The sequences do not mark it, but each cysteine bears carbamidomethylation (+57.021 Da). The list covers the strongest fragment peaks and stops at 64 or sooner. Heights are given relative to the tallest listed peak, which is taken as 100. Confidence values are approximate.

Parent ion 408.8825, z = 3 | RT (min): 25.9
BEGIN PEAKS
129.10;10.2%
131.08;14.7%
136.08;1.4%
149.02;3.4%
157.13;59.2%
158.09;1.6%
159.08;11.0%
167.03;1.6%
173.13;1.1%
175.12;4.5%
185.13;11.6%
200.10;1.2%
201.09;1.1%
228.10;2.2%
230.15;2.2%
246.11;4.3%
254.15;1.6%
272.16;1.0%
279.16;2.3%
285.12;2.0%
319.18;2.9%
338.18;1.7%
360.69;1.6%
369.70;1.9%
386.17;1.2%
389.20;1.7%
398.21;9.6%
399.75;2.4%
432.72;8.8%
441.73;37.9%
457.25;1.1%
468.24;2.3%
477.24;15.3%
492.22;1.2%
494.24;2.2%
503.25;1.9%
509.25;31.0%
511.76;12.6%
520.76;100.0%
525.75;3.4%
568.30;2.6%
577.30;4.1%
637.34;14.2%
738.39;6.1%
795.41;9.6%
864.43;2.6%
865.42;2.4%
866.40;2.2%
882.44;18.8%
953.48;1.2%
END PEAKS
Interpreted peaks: {"int. SA-CO": 131.08, "Imm-Y": 136.08, "a2": 157.13, "y1-NH3": 158.09, "int. SA": 159.08, "y1": 175.12, "b2": 185.13, "int. SAS-H2O": 228.10, "int. TK": 230.15, "int. SAS": 246.11, "b3-H2O": 254.15, "b3": 272.16, "y5^2": 319.18, "y2": 338.18, "y6-H2O^2": 360.69, "y6^2": 369.70, "y7-H2O^2": 389.20, "y7^2": 398.21, "y8-H2O^2": 432.72, "y8^2": 441.73, "y9-H2O^2": 468.24, "y9^2": 477.24, "y4-NH3": 492.22, "y4": 509.25, "y10-H2O^2": 511.76, "y10^2": 520.76, "y11-H2O^2": 568.30, "y11^2": 577.30, "y5": 637.34, "y6": 738.39, "y7": 795.41, "y8-H2O": 864.43, "y8-NH3": 865.42, "y8": 882.44, "y9": 953.48}
Top candidate: AISASGTKGNYR
Probability: 99%
PTMs: none; Theoretical neutral mass: 1223.6258 Da; Mass error: -0.1 ppm; Intensity explained: 92%; Bonds covered: 10 of 11; Neutral mass: 1223.626 Da; Residues the ladder does not order: G9-N10

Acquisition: Conditions of this sample: organism: Lactiplantibacillus plantarum; strain: PCM 2675; material: extracellular vesicles; medium: MRS agar. Digestion: trypsin. Run on Q Exactive HF.